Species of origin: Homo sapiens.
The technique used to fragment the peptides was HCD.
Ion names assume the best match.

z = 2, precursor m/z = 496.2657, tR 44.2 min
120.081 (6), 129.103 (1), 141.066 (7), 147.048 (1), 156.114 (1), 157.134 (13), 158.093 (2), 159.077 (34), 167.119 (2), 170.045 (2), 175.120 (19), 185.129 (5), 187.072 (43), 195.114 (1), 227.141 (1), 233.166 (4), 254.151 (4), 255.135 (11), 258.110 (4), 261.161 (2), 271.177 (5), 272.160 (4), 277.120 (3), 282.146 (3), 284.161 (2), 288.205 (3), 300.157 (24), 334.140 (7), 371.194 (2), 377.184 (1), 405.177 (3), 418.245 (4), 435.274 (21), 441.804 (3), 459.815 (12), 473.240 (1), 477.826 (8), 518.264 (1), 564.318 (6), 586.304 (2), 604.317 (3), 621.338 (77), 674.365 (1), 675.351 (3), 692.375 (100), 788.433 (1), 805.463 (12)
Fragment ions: 175.120 (y1 +R) | 288.205 (y2 +I) | 435.274 (y3 +F) | 564.318 (y4 +E) | 621.338 (y5 +G) | 692.375 (y6 +A) | 805.463 (y7 +L) | 187.072 (b2 +DA) | 300.157 (b3 +L) | 371.194 (b4 +A) | 158.093 (y1-NH3) | 271.177 (y2-NH3) | 418.245 (y3-NH3) | 604.317 (y5-NH3) | 674.365 (y6-H2O) | 675.351 (y6-NH3) | 788.433 (y7-NH3) | 282.146 (b3-H2O) | 159.077 (a2) | 272.160 (a3) | 157.134 (internal AL-CO) | 185.129 (internal AL) | 233.166 (internal FI-CO) | 258.110 (internal AGE) | 261.161 (internal FI) | 277.120 (internal EF) | 334.140 (internal GEF) | 405.177 (internal AGEF) | 120.081 (imm(F))
Peptide call: DALAGEFIR
Probability: 99%
Molecular formula: C44H70N12O14
Calculated mass: 990.5134 Da
Intensity explained: 87%
Bond coverage: 7 of 8
Protein match: Endoplasmic reticulum resident protein 29 (ERP29, P30040)
Species: Homo sapiens